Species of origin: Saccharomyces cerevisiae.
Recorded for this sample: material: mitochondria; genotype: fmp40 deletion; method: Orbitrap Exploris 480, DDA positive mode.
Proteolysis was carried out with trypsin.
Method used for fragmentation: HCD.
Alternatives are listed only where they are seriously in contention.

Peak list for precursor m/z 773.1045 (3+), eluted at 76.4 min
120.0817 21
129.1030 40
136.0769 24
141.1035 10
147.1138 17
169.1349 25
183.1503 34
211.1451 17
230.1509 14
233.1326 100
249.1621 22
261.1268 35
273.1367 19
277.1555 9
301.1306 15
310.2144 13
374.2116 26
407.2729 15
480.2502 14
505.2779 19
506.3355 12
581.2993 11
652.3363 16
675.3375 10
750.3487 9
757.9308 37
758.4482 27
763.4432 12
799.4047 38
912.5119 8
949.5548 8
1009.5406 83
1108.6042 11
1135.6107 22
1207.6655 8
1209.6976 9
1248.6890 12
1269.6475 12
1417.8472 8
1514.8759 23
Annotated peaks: 120.08 is imm(F); 129.10 is y1-18; 147.11 is y1; 183.15 is int PI-28; 211.15 is int PI; 230.15 is int TK; 233.13 is a2; 261.13 is b2; 310.21 is b3-64; 374.21 is b3; 480.25 is y4; 505.28 is y9^2+; 506.34 is int PPIVV; 581.30 is y5; 652.34 is y6; 675.34 is b6; 757.93 is y14^2+; 799.40 is y7; 1009.54 is y9; 1108.60 is y10; 1207.67 is y11; 1209.70 is b11; 1514.88 is y14
Potential peptides:
1. M(ox)ILEATKPPIVVPIFATGFEK: 0.99
Modifications: oxidation on M1
Molecular formula: C110H177N23O29S
Theoretical neutral mass: 2316.2803 Da
Error: +4.9 ppm
Explained intensity: 70%
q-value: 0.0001
Protein match: Tafazzin (TAZ1, Q06510)
Residues: 213-233
Organism: Saccharomyces cerevisiae